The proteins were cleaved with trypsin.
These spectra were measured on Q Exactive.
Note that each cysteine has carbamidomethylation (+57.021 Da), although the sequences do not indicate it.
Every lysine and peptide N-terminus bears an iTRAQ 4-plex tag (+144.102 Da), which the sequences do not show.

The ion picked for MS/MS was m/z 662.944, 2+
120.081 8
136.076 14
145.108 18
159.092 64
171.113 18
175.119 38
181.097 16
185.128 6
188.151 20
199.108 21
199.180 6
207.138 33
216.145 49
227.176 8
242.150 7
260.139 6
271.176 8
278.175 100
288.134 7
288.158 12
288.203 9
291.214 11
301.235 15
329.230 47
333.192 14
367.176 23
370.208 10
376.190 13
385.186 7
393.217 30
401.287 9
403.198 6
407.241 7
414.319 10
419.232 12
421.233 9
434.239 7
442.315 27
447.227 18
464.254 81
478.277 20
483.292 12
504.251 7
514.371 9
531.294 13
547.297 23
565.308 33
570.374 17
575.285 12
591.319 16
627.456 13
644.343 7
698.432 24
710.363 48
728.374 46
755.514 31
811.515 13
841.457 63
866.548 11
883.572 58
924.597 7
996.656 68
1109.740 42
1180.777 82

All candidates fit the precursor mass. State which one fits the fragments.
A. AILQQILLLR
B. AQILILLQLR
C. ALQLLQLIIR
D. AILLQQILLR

A
Matches among the b and y ions: 16 for A, 6 for B, 12 for C and 12 for D.

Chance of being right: 99%
Marked peaks: 175.119 [y1] | 288.203 [y2] | 401.287 [y3] | 514.371 [y4] | 627.456 [y5] | 755.514 [y6] | 883.572 [y7] | 996.656 [y8] | 1109.740 [y9] | 216.145 [b1] | 329.230 [b2] | 442.315 [b3] | 570.374 [b4] | 698.432 [b5] | 811.515 [b6] | 924.597 [b7] | 271.176 [y2-17] | 866.548 [y7-17] | 188.151 [a1] | 301.235 [a2] | 414.319 [a3] | 370.208 [int(LQQ)] | 483.292 [int(ILQQ)] | 145.108 [whole tag]